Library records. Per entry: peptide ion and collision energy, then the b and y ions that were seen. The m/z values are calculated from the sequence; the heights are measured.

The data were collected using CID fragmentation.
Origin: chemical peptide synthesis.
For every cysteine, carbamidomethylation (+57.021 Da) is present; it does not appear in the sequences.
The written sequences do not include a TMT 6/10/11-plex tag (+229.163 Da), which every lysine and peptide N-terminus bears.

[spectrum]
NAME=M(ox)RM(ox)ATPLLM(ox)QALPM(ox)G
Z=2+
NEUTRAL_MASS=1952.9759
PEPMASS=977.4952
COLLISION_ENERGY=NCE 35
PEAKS
320.127 23 "y3+", 433.212 5 "y4+", 661.845 5 "b9++", 761.393 27 "b11++", 789.396 9 "y14++"
817.935 100 "b12++", 852.427 14 "b5+", 939.979 14 "b14++", 1062.564 5 "b7+", 1102.563 9 "y10+"
1175.648 5 "b8+", 1322.683 5 "b9+", 1634.863 27 "b12+"

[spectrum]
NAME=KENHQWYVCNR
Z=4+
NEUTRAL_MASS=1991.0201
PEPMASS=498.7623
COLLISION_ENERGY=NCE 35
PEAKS
175.119 1 "y1+", 274.634 2 "y4++", 289.162 2 "y2+", 449.193 26 "y3+", 469.207 1 "y10+++"
484.290 100 "b4++", 513.235 4 "y7++", 515.286 5 "b8+++", 548.261 86 "y4+", 581.764 3 "y8++"
606.643 4 "b10+++", 638.786 4 "y9++", 641.359 6 "b6++", 711.324 43 "y5+", 722.891 5 "b7++"
772.425 1 "b8++", 897.404 15 "y6+"

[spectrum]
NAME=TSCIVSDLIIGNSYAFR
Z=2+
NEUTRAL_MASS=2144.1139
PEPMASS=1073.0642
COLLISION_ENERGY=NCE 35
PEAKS
331.218 3 "b1+", 393.224 1 "y3+", 418.250 5 "b2+", 556.288 4 "y4+", 577.322 2 "y10++"
578.281 24 "b3+", 643.320 7 "y5+", 678.351 19 "y12++", 691.365 28 "b4+", 727.886 1 "y13++"
757.363 5 "y6+", 784.428 1 "y14++", 790.433 31 "b5+", 814.384 38 "y7+", 864.443 2 "y15++"
877.465 11 "b6+", 907.959 2 "y16++", 927.468 38 "y8+", 992.492 100 "b7+", 1040.552 61 "y9+"
1105.576 35 "b8+", 1153.636 91 "y10+", 1218.660 39 "b9+", 1268.663 14 "y11+", 1331.744 25 "b10+"
1355.695 41 "y12+", 1388.766 5 "b11+", 1454.764 28 "y13+", 1502.809 4 "b12+", 1567.848 8 "y14+"
1589.841 2 "b13+", 1727.879 6 "y15+", 1752.904 1 "b14+", 1814.911 11 "y16+", 1823.941 2 "b15+"
1971.010 6 "b16+"

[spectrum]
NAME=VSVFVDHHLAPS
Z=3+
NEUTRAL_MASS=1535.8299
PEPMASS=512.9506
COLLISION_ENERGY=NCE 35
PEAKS
203.103 31 "y2+", 274.140 3 "y3+", 575.814 7 "b8++", 632.356 13 "b9++", 662.407 3 "b4+"
667.875 100 "b10++", 776.369 1 "y7+", 876.503 4 "b6+", 1013.562 1 "b7+"

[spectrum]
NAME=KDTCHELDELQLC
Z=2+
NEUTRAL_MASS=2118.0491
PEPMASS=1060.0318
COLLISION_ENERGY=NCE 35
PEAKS
420.191 1 "y3+", 587.428 9 "b1+", 615.321 15 "b6++", 662.318 2 "y5+", 671.863 8 "b7++"
702.455 24 "b2+", 729.377 90 "b8++", 793.898 46 "b9++", 803.503 4 "b3+", 850.440 35 "b10++"
890.429 27 "y7+", 914.469 100 "b11++", 963.533 5 "b4+", 971.011 87 "b12++", 1019.471 5 "y8+"
1100.592 7 "b5+", 1156.530 3 "y9+", 1229.635 10 "b6+", 1342.719 6 "b7+", 1417.609 6 "y11+"
1457.746 14 "b8+", 1532.636 2 "y12+", 1586.788 4 "b9+", 1699.873 6 "b10+"

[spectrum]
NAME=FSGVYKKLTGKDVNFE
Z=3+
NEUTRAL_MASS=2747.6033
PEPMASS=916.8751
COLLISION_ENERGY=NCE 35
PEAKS
377.239 14 "b1+", 464.271 14 "b2+", 521.292 14 "b3+", 570.845 7 "b6++", 620.361 21 "b4+"
749.473 100 "b7++", 783.424 14 "b5+", 804.972 14 "y10++", 806.016 64 "b8++", 856.539 36 "b9++"
885.050 21 "b10++", 980.525 7 "y6+", 983.601 21 "y11++", 1037.547 50 "y7+", 1063.679 14 "b11++"
1065.132 29 "y12++", 1114.667 7 "y13++", 1121.193 43 "b12++", 1138.594 43 "y8+", 1140.682 29 "b6+"
1143.177 43 "y14++", 1170.727 7 "b13++", 1186.693 50 "y15++", 1227.748 7 "b14++", 1251.678 43 "y9+"
1608.936 7 "y10+"

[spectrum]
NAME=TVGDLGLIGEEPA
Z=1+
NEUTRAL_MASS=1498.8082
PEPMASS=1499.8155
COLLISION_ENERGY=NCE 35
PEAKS
430.286 1 "b2+", 487.308 2 "b3+", 602.335 36 "b4+", 715.419 13 "b5+", 772.440 25 "b6+"
885.524 50 "b7+", 998.608 55 "b8+", 1055.630 14 "b9+", 1184.672 41 "b10+", 1313.715 100 "b11+"
1410.768 4 "b12+"

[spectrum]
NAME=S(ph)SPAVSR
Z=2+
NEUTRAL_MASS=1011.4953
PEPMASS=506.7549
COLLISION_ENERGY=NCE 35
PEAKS
175.119 42 "y1+", 216.632 4 "y4++", 262.151 19 "y2+", 265.158 3 "y5++", 361.219 11 "y3+"
397.169 22 "b1+", 432.257 23 "y4+", 484.201 100 "b2+", 529.309 45 "y5+", 581.253 23 "b3+"
616.341 57 "y6+", 652.290 24 "b4+", 751.359 25 "b5+", 838.391 15 "b6+"

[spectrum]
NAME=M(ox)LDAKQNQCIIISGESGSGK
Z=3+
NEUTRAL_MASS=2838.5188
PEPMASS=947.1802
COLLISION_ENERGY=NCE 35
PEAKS
376.276 7 "y1+", 377.206 5 "b1+", 433.297 9 "y2+", 469.243 2 "y8++", 490.290 2 "b2+"
517.309 2 "b5++", 520.329 9 "y3+", 525.785 2 "y9++", 577.351 22 "y4+", 581.339 3 "b6++"
582.327 2 "y10++", 605.317 21 "b3+", 638.360 3 "b7++", 638.869 4 "y11++", 664.383 42 "y5+"
676.354 2 "b4+", 702.389 8 "b8++", 718.884 2 "y12++", 782.405 43 "b9++", 793.425 28 "y6+"
838.947 76 "b10++", 839.935 23 "y14++", 850.447 64 "y7+", 895.489 99 "b11++", 903.964 5 "y15++"
937.479 56 "y8+", 952.031 15 "b12++", 995.547 15 "b13++", 1024.058 6 "b14++", 1033.612 4 "b5+"
1050.563 68 "y9+", 1082.594 7 "y16++", 1088.579 28 "b15++", 1118.112 100 "y17++", 1132.095 7 "b16++"
1160.606 6 "b17++", 1161.670 7 "b6+", 1163.647 47 "y10+", 1175.625 12 "y18++", 1204.122 7 "b18++"
1232.167 8 "y19++", 1232.632 11 "b19++", 1275.713 5 "b7+", 1276.731 10 "y11+", 1403.772 2 "b8+"
1436.762 10 "y12+", 1564.820 2 "y13+", 1678.863 2 "y14+"

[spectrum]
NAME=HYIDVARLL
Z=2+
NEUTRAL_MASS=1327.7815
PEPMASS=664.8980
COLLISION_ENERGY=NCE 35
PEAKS
343.713 1 "y6++", 367.229 14 "b1+", 379.705 9 "b4++", 401.287 2 "y3+", 429.240 4 "b5++"
464.758 3 "b6++", 472.324 3 "y4+", 530.292 13 "b2+", 542.809 31 "b7++", 571.393 100 "y5+"
599.351 19 "b8++", 643.377 12 "b3+", 686.420 9 "y6+", 758.403 97 "b4+", 799.504 13 "y7+"
857.472 6 "b5+", 928.509 5 "b6+", 962.567 32 "y8+"

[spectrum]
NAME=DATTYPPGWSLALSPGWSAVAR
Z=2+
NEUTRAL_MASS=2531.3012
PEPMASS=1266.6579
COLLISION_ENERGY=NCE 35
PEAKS
416.262 7 "y4+", 503.294 4 "y5+", 517.282 10 "b3+", 618.330 14 "b4+", 746.394 2 "y7+"
781.393 42 "b5+", 827.939 1 "y16++", 843.447 19 "y8+", 876.465 18 "y17++", 878.446 4 "b6+"
930.479 20 "y9+", 1032.520 2 "b8+", 1043.563 6 "y10+", 1114.600 10 "y11+", 1218.599 3 "b9+"
1227.684 4 "y12+", 1314.716 7 "y13+", 1418.715 3 "b11+", 1489.752 5 "b12+", 1500.796 1 "y14+"
1557.817 11 "y15+", 1602.837 6 "b13+", 1654.870 14 "y16+", 1689.869 6 "b14+", 1751.923 100 "y17+"
1914.986 9 "y18+"

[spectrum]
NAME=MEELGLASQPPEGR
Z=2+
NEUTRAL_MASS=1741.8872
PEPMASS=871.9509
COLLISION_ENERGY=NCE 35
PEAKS
361.183 14 "y3+", 458.236 8 "y4+", 477.754 14 "y9++", 490.253 36 "b2+", 506.265 6 "y10++"
555.289 100 "y5+", 619.296 52 "b3+", 627.328 6 "y12++", 683.347 18 "y6+", 691.849 8 "y13++"
732.380 70 "b4+", 770.379 36 "y7+", 789.401 42 "b5+", 841.416 66 "y8+", 902.485 56 "b6+"
954.500 20 "y9+", 973.523 62 "b7+", 1011.522 76 "y10+", 1060.555 28 "b8+", 1124.606 60 "y11+"
1188.613 98 "b9+", 1253.648 32 "y12+", 1285.666 4 "b10+", 1382.691 28 "y13+", 1511.761 14 "b12+"
1568.783 16 "b13+"

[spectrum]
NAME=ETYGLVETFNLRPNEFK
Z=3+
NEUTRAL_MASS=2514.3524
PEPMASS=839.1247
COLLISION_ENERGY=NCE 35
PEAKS
262.176 1 "y2++", 326.697 2 "y3++", 359.213 29 "b1+", 376.276 70 "y1+", 432.245 11 "y5++"
460.260 15 "b2+", 510.295 6 "y6++", 523.344 35 "y2+", 623.859 29 "y8++", 652.387 21 "y3+"
680.345 29 "b4+", 697.393 16 "y9++", 747.917 94 "y10++", 766.430 31 "y4+", 793.429 64 "b5+"
812.438 27 "y11++", 826.946 44 "b12++", 861.972 18 "y12++", 863.482 100 "y5+", 875.472 15 "b13++"
892.498 49 "b6+", 918.514 19 "y13++", 932.494 14 "b14++", 947.025 44 "y14++", 997.015 27 "b15++"
1019.584 15 "y6+", 1021.540 59 "b7+", 1028.557 29 "y15++", 1070.549 36 "b16++", 1079.081 58 "y16++"
1122.588 14 "b8+", 1132.668 6 "y7+", 1246.711 8 "y8+", 1269.656 5 "b9+", 1383.699 8 "b10+"
1393.779 2 "y9+", 1494.827 6 "y10+", 1496.783 4 "b11+", 1623.869 5 "y11+", 1652.885 4 "b12+"
1722.938 2 "y12+", 1836.022 1 "y13+", 1893.043 1 "y14+"

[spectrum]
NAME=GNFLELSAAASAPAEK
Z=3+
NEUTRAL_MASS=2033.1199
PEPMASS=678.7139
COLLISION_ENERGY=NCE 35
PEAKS
337.208 19 "y4++", 376.276 50 "y1+", 451.761 6 "y7++", 487.279 28 "y8++", 505.318 31 "y2+"
522.798 100 "y9++", 576.355 12 "y3+", 622.856 3 "y11++", 661.387 12 "b4+", 744.445 41 "y5+"
790.430 9 "b5+", 831.477 34 "y6+", 902.514 9 "y7+", 903.514 19 "b6+", 973.552 6 "y8+"
990.546 3 "b7+", 1061.583 6 "b8+", 1132.620 3 "b9+", 1361.726 6 "b12+"